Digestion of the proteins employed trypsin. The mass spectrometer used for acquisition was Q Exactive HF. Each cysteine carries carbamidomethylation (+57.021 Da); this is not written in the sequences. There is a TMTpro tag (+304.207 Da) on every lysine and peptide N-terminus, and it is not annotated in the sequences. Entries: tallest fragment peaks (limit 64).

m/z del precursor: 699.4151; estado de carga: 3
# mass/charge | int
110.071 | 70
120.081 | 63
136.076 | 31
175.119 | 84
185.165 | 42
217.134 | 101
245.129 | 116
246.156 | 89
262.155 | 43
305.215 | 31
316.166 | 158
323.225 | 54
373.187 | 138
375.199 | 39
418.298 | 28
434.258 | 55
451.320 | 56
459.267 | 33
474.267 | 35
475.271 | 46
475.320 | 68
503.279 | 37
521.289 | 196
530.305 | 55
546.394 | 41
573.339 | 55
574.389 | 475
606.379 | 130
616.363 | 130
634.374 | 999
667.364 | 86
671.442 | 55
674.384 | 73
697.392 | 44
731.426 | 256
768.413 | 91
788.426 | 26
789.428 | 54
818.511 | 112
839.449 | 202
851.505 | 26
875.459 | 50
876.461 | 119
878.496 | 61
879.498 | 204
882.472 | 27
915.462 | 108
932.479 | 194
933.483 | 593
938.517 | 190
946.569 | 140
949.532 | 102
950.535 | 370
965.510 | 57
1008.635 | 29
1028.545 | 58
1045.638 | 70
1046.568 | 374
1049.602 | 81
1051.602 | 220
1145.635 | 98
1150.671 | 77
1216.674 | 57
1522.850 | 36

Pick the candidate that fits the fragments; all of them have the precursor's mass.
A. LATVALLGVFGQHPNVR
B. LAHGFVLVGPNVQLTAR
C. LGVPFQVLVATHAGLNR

It is C, LGVPFQVLVATHAGLNR. Looking at matched b and y ions, we get 2 for A, 3 for B and 17 for C.

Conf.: 99%
What each peak is: [(574.389, "b3"), (1051.602, "y10"), (839.449, "y8"), (938.517, "y9"), (946.569, "b6"), (373.187, "internal-PFQ"), (818.511, "b5"), (768.413, "y7"), (667.364, "y6"), (175.119, "y1"), (1150.671, "y11"), (1045.638, "b7"), (110.071, "immonium H"), (475.320, "b2"), (120.081, "immonium F"), (530.305, "y5"), (671.442, "b4"), (546.394, "a3"), (1522.850, "y14"), (459.267, "y4"), (305.215, "tag ion"), (418.298, "b1")]
Probable co-eluting peptide: ESIPFAVIGSNTVVEAR (3+, m/z 698.39): y2 246.156, y3 375.199, y4 474.267, b2 521.289, y5 573.339, b3 634.374, y6 674.384, b4 731.426, y7 788.426, y8 875.459, b5 878.496, y9 932.479, b6 949.532